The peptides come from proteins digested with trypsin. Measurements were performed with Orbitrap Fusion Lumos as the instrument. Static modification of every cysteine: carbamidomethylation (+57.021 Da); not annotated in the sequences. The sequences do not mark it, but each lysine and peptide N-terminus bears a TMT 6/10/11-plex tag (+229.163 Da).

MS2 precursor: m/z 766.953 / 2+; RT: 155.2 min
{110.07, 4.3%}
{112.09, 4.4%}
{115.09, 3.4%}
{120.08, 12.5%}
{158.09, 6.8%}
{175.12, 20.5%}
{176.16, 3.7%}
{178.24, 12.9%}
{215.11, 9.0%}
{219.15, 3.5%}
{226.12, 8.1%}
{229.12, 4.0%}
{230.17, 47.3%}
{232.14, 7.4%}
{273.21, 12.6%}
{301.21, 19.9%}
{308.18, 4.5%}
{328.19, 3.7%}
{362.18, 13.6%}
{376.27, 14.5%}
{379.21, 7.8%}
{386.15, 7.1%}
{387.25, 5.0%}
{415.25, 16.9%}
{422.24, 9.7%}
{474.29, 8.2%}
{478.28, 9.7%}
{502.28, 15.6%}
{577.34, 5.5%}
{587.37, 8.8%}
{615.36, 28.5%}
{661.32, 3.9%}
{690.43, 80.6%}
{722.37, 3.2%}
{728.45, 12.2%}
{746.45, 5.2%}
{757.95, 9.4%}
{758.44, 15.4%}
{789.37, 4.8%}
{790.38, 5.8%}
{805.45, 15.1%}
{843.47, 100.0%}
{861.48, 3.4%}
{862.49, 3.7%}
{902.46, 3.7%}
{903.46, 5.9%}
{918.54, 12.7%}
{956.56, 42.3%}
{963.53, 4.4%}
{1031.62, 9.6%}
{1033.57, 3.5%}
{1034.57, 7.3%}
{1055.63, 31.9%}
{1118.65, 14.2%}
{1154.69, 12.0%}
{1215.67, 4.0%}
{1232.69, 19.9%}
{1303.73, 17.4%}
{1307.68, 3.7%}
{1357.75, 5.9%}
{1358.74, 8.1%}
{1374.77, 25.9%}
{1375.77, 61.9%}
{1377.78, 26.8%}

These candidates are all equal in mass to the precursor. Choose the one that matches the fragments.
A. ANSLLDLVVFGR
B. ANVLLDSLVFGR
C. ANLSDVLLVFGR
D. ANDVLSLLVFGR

A. Matched b and y ions by option: 20 for A, 10 for B, 12 for C and 10 for D.

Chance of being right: 99%
Peak labels: 175.12 y1, 232.14 y2, 379.21 y3, 478.28 y4, 577.34 y5, 690.43 y6, 805.45 y7, 918.54 y8, 1031.62 y9, 1118.65 y10, 1232.69 y11, 301.21 b1, 415.25 b2, 502.28 b3, 615.36 b4, 728.45 b5, 843.47 b6, 956.56 b7, 1055.63 b8, 1154.69 b9, 158.09 y1-NH3, 215.11 y2-NH3, 362.18 y3-NH3, 1215.67 y11-NH3, 273.21 a1, 387.25 a2, 474.29 a3, 587.37 a4, 757.95 precursor-H2O^2, 758.44 precursor-NH3^2, 229.12 internal-LD, 328.19 internal-DLV, 112.09 R-NH3 immonium, 120.08 F immonium, 230.17 intact tag